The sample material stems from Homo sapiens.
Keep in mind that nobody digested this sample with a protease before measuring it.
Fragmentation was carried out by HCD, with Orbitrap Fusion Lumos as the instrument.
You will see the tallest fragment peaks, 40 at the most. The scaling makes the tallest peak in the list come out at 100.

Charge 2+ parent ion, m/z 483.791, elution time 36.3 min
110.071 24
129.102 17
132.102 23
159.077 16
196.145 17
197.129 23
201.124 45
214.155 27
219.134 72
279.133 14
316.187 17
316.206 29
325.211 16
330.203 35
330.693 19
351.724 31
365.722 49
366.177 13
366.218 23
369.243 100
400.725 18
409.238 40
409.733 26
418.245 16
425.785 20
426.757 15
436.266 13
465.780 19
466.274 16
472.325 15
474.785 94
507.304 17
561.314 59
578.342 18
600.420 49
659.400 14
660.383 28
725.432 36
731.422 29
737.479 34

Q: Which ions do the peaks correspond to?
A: Imm-H at 110.071; y1 at 132.102; int. AS at 159.077; y2-H2O at 201.124; a2 at 214.155; y2 at 219.134; b6-H2O²⁺ at 330.203; b6-NH3²⁺ at 330.693; b7-H2O²⁺ at 365.722; b7-NH3²⁺ at 366.218; b8-H2O²⁺ at 409.238; b8-NH3²⁺ at 409.733; b8²⁺ at 418.245; int. KAHV at 436.266; parent-H2O²⁺ at 474.785; b5-NH3 at 561.314; b5 at 578.342; b6-H2O at 659.400; b6-NH3 at 660.383; y7 at 725.432; b7-NH3 at 731.422

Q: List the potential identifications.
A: QIKAHVASL [secure]